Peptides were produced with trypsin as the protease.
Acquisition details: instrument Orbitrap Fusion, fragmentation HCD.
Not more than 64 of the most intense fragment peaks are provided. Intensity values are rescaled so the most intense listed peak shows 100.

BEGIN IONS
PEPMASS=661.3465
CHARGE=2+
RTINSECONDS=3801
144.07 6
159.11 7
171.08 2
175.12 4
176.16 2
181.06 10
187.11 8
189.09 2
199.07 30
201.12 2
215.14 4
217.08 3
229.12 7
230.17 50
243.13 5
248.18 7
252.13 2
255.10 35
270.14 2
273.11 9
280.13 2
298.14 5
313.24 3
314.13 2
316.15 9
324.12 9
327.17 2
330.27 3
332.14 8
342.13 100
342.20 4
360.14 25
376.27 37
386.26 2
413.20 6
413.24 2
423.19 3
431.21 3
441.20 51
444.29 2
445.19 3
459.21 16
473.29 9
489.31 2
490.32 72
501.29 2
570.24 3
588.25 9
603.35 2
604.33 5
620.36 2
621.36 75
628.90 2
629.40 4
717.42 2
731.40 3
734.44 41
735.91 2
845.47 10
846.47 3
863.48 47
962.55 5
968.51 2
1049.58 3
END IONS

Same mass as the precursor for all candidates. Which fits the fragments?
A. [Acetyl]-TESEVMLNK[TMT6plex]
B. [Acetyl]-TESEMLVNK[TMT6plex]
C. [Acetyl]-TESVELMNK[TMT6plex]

(C)

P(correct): 0.99
Peak annotations:
| m/z | ion |
|---|---|
| 376.27 | y(1) |
| 490.32 | y(2) |
| 621.36 | y(3) |
| 734.44 | y(4) |
| 863.48 | y(5) |
| 962.55 | y(6) |
| 1049.58 | y(7) |
| 144.07 | b(1) |
| 273.11 | b(2) |
| 360.14 | b(3) |
| 459.21 | b(4) |
| 588.25 | b(5) |
| 473.29 | y(2)-NH3 |
| 603.35 | y(3)-H2O |
| 604.33 | y(3)-NH3 |
| 717.42 | y(4)-NH3 |
| 845.47 | y(5)-H2O |
| 846.47 | y(5)-NH3 |
| 255.10 | b(2)-H2O |
| 342.13 | b(3)-H2O |
| 441.20 | b(4)-H2O |
| 570.24 | b(5)-H2O |
| 332.14 | a(3) |
| 431.21 | a(4) |
| 159.11 | int SV-CO |
| 187.11 | int SV |
| 189.09 | int ES-CO |
| 199.07 | int ES-H2O |
| 201.12 | int VE-CO |
| 215.14 | int EL-CO |
| 217.08 | int ES |
| 229.12 | int VE |
| 243.13 | int EL |
| 298.14 | int ESV-H2O |
| 316.15 | int ESV |
| 342.20 | int VEL |
| 445.19 | int ESVE |
| 230.17 | tag ion |